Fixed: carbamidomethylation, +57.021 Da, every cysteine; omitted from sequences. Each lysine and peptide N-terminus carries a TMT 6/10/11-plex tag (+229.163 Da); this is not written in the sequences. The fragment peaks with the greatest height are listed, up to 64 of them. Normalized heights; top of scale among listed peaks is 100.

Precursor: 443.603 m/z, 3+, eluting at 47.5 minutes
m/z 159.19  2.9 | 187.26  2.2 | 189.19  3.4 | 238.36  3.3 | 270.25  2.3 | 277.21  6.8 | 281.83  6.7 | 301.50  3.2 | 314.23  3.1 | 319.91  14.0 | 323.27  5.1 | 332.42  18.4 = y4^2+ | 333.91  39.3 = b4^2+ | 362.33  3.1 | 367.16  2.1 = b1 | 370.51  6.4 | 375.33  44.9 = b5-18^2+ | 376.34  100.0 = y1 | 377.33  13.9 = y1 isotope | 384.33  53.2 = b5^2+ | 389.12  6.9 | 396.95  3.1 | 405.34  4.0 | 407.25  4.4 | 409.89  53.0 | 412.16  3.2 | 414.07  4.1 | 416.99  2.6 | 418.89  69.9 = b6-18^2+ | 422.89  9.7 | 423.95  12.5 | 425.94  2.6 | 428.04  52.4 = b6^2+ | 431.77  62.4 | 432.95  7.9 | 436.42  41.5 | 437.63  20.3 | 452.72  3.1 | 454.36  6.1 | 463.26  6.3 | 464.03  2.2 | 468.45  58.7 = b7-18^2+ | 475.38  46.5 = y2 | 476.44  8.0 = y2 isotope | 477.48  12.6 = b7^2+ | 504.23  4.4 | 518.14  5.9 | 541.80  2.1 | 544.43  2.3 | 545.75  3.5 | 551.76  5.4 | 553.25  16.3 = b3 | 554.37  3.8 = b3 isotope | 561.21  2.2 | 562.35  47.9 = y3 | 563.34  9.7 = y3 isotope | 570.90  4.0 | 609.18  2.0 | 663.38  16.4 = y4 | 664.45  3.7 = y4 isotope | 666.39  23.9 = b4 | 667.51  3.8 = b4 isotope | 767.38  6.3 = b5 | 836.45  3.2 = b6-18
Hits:
  HGEITSVK, probability 99%
Elemental formula: C53[13C]8H103N13[15N]2O17
Calculated mass: 1327.7865 Da
Explained intensity: 65%
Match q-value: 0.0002
Protein: Polyadenylate-binding protein (PAPYR_3454, A0ABQ8UML7)
Location: 831-838
Order not shown by the fragments: G2-E3

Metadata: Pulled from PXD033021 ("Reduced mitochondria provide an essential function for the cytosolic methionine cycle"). In terms of species, the sample is from Paratrimastix pyriformis. Digest: trypsin. Instrument: Orbitrap Fusion; fragmentation: CID. MS2 resolution: low (0.5 m/z tolerance).